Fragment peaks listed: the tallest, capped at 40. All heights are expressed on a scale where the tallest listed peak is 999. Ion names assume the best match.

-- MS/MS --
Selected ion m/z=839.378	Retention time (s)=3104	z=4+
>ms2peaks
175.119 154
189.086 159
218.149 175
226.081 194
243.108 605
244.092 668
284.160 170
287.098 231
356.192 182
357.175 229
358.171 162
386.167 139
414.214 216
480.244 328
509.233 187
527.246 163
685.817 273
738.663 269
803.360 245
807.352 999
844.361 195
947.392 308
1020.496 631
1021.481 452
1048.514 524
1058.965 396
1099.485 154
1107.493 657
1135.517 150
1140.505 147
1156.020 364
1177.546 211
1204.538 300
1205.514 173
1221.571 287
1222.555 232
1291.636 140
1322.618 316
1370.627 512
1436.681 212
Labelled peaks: [(175.119, "y1"), (1370.627, "y12"), (685.817, "y12(2+)"), (1058.965, "y18(2+)"), (1107.493, "y19(2+)"), (738.663, "y19(3+)"), (1156.020, "y20(2+)"), (1204.538, "y21(2+)"), (803.360, "y21(3+)"), (189.086, "b2"), (947.392, "b10"), (284.160, "b3-H2O"), (527.246, "b6-H2O"), (244.092, "int(GDA)"), (357.175, "int(LGDA)")]
Best candidate: STLGDAEASDPPPPYSDFHPN[Deamidated]NQESTLSHSR [very low]; STLGDAEASDPPPPYSDFHPNN[Deamidated]QESTLSHSR [very low]; STLGDAEASDPPPPYSDFHPNNQ[Deamidated]ESTLSHSR [very low]
The peaks do not settle the modification site.
Neutral mass: 3353.483 Da

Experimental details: The sample derives from Homo sapiens. Proteins were proteolysed with trypsin. Acquired with HCD fragmentation.